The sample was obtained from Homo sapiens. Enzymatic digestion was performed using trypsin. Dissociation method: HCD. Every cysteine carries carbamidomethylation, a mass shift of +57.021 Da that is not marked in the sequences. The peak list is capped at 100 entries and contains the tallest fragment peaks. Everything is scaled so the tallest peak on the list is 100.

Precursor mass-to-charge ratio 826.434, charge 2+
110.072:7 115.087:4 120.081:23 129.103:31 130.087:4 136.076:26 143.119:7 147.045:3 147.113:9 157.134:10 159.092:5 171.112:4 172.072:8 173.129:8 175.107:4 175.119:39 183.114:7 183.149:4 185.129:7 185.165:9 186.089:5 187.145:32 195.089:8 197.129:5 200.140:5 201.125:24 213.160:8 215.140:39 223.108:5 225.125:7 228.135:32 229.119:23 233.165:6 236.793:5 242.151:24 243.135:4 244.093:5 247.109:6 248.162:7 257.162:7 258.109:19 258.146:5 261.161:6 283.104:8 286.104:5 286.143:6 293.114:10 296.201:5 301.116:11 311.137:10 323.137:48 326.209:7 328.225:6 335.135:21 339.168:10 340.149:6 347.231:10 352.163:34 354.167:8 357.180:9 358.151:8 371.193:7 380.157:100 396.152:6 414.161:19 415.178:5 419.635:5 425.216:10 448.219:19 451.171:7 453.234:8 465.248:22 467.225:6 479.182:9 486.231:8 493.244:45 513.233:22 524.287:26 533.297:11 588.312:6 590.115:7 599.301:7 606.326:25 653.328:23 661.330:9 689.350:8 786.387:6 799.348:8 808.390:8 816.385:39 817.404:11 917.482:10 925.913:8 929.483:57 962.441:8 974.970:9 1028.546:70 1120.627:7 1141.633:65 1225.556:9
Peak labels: y1 +R at 175.119; y3 +SY at 425.216; y4 +V at 524.287; y5 +E at 653.328; y6 +Y at 816.385; y7 +L at 929.483; y7^2+ at 465.248; y8 +V at 1028.546; y9 +I at 1141.633; b3-18 at 323.137; b4-18 at 380.157; b5-18 at 493.244; b6-18 at 606.326; internal GL-28 at 143.119; internal GL at 171.112; internal NG at 172.072; internal IV-28 at 185.165; internal EV-28 at 201.125; internal IV at 213.160; internal EV at 229.119; internal YE at 293.114; Y immonium at 136.076
Suggested sequence: EPNGLIVLYEVSYR [90%]
Mods: none | Formula: C76H118N18O23 | Monoisotopic mass: 1650.8617 Da | Matched intensity: 47% | Bond coverage: 8 of 13 | Source protein: Insulin receptor (INSR, P06213)